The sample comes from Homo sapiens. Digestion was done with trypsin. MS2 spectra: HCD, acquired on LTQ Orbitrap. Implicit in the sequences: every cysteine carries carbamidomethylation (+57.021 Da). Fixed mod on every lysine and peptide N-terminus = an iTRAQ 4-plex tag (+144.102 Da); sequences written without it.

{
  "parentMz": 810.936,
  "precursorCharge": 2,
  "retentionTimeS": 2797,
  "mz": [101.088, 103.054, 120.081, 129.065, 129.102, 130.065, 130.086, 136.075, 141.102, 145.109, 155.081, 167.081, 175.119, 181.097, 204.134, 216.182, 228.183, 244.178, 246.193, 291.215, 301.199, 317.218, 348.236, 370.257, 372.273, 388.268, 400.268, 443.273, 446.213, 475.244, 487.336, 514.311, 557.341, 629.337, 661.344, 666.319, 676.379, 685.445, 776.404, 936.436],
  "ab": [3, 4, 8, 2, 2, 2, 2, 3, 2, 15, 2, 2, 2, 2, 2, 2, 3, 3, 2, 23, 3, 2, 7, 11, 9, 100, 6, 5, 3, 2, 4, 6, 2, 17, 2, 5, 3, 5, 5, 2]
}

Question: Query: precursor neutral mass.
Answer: Using (m/z − 1.00728) × 2, the mass is 1619.857 Da.

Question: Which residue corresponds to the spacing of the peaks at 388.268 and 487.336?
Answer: Gap: 99.068 | Match: valine (V) | Residue mass: 99.068

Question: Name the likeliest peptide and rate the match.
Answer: VGVNDFCPTVPK
Certainty: confident

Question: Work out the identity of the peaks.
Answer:
  120.081 imm. F
  145.109 tag ion
  216.182 a1
  244.178 b1
  291.215 y1
  301.199 b2
  370.257 y2-H2O
  372.273 a3
  388.268 y2
  400.268 b3
  487.336 y3
  514.311 b4
  629.337 b5
  776.404 b6
  936.436 b7